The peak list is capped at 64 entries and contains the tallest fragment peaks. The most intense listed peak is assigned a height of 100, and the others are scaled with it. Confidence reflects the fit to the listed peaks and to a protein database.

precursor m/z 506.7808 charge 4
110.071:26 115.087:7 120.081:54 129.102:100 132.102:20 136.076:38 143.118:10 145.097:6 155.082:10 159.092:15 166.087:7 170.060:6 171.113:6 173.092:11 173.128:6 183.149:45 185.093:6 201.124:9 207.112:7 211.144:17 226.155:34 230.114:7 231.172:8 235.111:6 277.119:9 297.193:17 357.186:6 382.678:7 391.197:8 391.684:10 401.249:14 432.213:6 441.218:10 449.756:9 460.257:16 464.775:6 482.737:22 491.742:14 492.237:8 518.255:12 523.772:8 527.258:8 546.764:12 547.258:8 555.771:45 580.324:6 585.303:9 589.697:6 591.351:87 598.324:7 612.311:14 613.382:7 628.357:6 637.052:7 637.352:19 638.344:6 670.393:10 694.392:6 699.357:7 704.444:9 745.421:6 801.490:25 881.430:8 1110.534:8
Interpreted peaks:
m/z 132.102: y(1)
m/z 591.351: y(5)
m/z 801.490: y(7)
m/z 401.249: y(7)^2
m/z 391.684: b(8)^2
m/z 881.430: b(9)
m/z 441.218: b(9)^2
m/z 491.742: b(10)^2
m/z 527.258: b(11)^2
m/z 1110.534: b(12)
m/z 555.771: b(12)^2
m/z 612.311: b(13)^2
m/z 382.678: b(8)-H2O^2
m/z 432.213: b(9)-H2O^2
m/z 482.737: b(10)-H2O^2
m/z 518.255: b(11)-H2O^2
m/z 546.764: b(12)-H2O^2
m/z 547.258: b(12)-NH3^2
m/z 143.118: internal-GL-CO
m/z 145.097: internal-TA-CO
m/z 155.082: internal-GP
m/z 171.113: internal-GL
m/z 173.092: internal-TA
m/z 173.128: internal-TV-CO
m/z 183.149: internal-LP-CO
m/z 201.124: internal-TV
m/z 211.144: internal-LP
m/z 226.155: internal-PK
m/z 230.114: internal-TAG
m/z 297.193: internal-PKA
m/z 460.257: internal-PKAY
m/z 670.393: internal-PLPKAY
m/z 110.071: immonium H
m/z 136.076: immonium Y
Putative IDs:
1. KM[Oxidation]HGGGPTVTAGLPLPKAYI, 0.90
PTMs: oxidation on M2; Elemental formula: C92H150N24O25S; Monoisotopic mass: 2023.0925 Da; Precursor mass error: +0.8 ppm; Matched intensity: 62%; Bonds covered: 8 of 19; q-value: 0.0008; From protein: C-1-tetrahydrofolate synthase, cytoplasmic (MTHFD1, P11586); Measured neutral mass: 2023.094 Da; Stretches of unproven order: K1-T8, P14-L15, P16-Y19

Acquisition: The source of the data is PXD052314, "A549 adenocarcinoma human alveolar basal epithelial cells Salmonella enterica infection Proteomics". Organisms in this study: Escherichia coli and Homo sapiens. Conditions of this sample: strain: A549; material: cells. No protease digestion was performed before the peptides were measured. How were the spectra acquired? On Orbitrap Exploris 480, using HCD.